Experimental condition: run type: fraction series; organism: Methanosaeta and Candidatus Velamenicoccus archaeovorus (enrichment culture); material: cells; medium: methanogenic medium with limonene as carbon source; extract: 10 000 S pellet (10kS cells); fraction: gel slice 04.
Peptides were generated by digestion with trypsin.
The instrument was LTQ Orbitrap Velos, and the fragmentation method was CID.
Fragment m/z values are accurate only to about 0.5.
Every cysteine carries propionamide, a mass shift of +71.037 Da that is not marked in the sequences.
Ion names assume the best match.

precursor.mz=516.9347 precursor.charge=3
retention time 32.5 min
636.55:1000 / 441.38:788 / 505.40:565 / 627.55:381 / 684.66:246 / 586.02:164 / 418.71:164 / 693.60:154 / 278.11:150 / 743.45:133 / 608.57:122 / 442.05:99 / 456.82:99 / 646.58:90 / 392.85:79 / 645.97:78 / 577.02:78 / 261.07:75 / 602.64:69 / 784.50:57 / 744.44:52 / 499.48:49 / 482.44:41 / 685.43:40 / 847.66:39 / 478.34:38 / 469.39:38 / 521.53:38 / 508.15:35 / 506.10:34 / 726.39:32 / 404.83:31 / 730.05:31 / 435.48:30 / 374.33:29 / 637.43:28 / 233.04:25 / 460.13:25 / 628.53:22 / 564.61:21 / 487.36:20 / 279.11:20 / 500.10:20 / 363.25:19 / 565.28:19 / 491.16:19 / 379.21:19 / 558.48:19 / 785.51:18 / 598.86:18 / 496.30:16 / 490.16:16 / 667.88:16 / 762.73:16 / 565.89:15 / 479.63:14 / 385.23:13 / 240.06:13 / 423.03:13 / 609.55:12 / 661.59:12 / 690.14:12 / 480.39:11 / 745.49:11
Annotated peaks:
- 374.33: y4
- 487.36: y5
- 784.50: y8
- 392.85: y8^2+
- 456.82: y9^2+
- 521.53: y10^2+
- 586.02: y11^2+
- 636.55: y12^2+
- 693.60: y13^2+
- 278.11: b2
- 508.15: b4
- 469.39: y5-H2O
- 627.55: y12-H2O^2+
- 418.71: y12-H2O^3+
- 684.66: y13-H2O^2+ or y13-NH3^2+
- 785.51: y8 13C
Putative peptide: YNTEEKPEAILGGK
Posterior probability: 0.99
PTMs: none | Formula: C68H109N17O24 | Calculated monoisotopic mass: 1547.7831 Da | Mass error: -0.6 ppm | Bonds covered: 8 of 13